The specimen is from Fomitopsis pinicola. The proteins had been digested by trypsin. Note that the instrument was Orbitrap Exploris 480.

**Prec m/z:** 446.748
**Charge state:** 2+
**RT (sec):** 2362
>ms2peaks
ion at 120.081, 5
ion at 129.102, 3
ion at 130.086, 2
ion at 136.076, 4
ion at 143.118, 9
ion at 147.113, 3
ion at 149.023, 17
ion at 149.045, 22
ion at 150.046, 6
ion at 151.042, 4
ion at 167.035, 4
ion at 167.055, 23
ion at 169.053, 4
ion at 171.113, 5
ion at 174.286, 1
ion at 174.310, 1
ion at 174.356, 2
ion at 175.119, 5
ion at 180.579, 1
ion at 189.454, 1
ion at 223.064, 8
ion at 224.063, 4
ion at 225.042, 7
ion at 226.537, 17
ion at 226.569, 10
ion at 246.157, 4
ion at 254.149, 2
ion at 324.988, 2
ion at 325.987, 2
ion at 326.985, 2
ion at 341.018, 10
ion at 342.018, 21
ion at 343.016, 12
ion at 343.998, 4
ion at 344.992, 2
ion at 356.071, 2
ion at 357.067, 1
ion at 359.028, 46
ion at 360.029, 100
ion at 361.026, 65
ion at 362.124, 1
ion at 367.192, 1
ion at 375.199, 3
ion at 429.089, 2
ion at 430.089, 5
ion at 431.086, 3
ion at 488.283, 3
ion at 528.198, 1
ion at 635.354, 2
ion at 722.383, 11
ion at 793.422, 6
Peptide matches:
* VASFLEAR (90%)
Modified residues: none
Calculated monoisotopic mass: 891.4814 Da
Measured neutral mass: 891.481 Da
Peak annotations: 120.081 imm. F; 143.118 a2; 171.113 b2; 175.119 y1; 246.157 y2; 375.199 y3; 488.283 y4; 635.354 y5; 722.383 y6; 793.422 y7